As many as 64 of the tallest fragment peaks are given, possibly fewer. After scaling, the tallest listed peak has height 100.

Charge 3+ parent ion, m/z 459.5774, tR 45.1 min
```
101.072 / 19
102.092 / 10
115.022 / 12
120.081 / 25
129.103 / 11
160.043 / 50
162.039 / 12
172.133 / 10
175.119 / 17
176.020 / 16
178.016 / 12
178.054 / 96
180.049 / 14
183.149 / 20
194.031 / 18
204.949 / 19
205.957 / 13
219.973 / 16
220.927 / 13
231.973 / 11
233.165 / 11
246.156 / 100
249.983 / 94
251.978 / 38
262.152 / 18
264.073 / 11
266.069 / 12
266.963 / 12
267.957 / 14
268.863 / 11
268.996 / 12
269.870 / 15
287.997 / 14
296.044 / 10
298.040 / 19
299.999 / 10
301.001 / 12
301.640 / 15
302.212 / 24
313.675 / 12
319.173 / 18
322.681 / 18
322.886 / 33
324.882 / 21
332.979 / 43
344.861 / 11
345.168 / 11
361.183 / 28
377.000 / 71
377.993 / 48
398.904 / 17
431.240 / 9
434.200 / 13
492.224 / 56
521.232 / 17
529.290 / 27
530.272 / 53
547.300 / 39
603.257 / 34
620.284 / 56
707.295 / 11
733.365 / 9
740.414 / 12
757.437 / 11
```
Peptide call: QPHLAPLQMDAR
Estimated confidence: 99%
Molecular formula: C59H97N19O17S | Theoretical neutral mass: 1375.7031 Da | Mass error: +5.3 ppm | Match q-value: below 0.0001 | Taxon: Homo sapiens | Precursor neutral mass: 1375.710 Da | Stretches of unproven order: Q1-A5
Matched peaks:
```
101.072 / 19 [a1]
102.092 / 10 [?]
115.022 / 12 [?]
120.081 / 25 [?]
129.103 / 11 [?]
160.043 / 50 [?]
162.039 / 12 [?]
172.133 / 10 [?]
175.119 / 17 [y1]
176.020 / 16 [?]
178.016 / 12 [?]
178.054 / 96 [?]
180.049 / 14 [?]
183.149 / 20 [?]
194.031 / 18 [?]
204.949 / 19 [?]
205.957 / 13 [?]
219.973 / 16 [?]
220.927 / 13 [?]
231.973 / 11 [?]
233.165 / 11 [?]
246.156 / 100 [y2]
249.983 / 94 [?]
251.978 / 38 [?]
262.152 / 18 [?]
264.073 / 11 [?]
266.069 / 12 [?]
266.963 / 12 [?]
267.957 / 14 [?]
268.863 / 11 [?]
268.996 / 12 [?]
269.870 / 15 [?]
287.997 / 14 [?]
296.044 / 10 [?]
298.040 / 19 [?]
299.999 / 10 [?]
301.001 / 12 [?]
301.640 / 15 [y5-H2O++]
302.212 / 24 [?]
313.675 / 12 [b6-H2O++]
319.173 / 18 [?]
322.681 / 18 [b6++]
322.886 / 33 [?]
324.882 / 21 [?]
332.979 / 43 [?]
344.861 / 11 [?]
345.168 / 11 [b3-H2O]
361.183 / 28 [y3]
377.000 / 71 [?]
377.993 / 48 [?]
398.904 / 17 [?]
431.240 / 9 [?]
434.200 / 13 [?]
492.224 / 56 [y4]
521.232 / 17 [?]
529.290 / 27 [b5-H2O]
530.272 / 53 [b5-NH3]
547.300 / 39 [b5]
603.257 / 34 [y5-NH3]
620.284 / 56 [y5]
707.295 / 11 [?]
733.365 / 9 [y6]
740.414 / 12 [b7-NH3]
757.437 / 11 [b7]
```

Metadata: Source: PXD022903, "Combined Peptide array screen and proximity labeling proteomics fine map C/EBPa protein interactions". organism=Homo sapiens. The sample: strain: NB4; material: cells; extract: neutravidin pulldown of biotinylated proteins; method: BioID, label-free DDA, Q Exactive HF-X. Protease for the digest: trypsin. Spectra were acquired by HCD fragmentation.